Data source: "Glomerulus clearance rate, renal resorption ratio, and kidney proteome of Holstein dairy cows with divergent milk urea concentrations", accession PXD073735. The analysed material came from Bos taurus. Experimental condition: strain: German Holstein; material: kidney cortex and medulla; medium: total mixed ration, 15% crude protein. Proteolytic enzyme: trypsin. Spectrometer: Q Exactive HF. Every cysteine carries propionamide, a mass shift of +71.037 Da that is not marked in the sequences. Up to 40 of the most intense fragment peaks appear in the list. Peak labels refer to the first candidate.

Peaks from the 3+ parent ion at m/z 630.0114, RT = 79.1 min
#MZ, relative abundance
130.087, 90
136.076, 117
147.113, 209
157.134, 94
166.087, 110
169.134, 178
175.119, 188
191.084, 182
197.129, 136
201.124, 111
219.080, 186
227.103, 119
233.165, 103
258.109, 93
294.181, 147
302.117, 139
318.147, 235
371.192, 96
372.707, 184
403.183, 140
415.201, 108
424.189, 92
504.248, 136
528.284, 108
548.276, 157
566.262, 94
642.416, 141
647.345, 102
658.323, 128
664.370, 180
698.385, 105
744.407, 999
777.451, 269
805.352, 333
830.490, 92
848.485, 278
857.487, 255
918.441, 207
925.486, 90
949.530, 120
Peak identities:
175.12  y1
744.41  y6
372.71  y6 2+
857.49  y7
504.25  b5
658.32  b7
805.35  b8
918.44  b9
197.13  b2-H2O
415.20  b4-H2O
191.08  internal M[Oxidation]A-CO
219.08  internal M[Oxidation]A
302.12  internal PGM[Oxidation]
318.15  internal GM[Oxidation]I
528.28  internal PGM[Oxidation]IL
Call: ITM[Oxidation]AAPGM[Oxidation]ILLPVLMER
ID confidence: 99%
Formula: C83H146N20O23S3
Calculated monoisotopic mass: 1887.0032 Da
Error: +4.9 ppm
Explained intensity: 51%
Cleavages seen: 7 of 16
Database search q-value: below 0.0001
Protein: Sideroflexin-2 (SFXN2, Q5EA43)
Position in protein: 233-249
Order taken from the database: I1-A5, P6-G7, P12-E16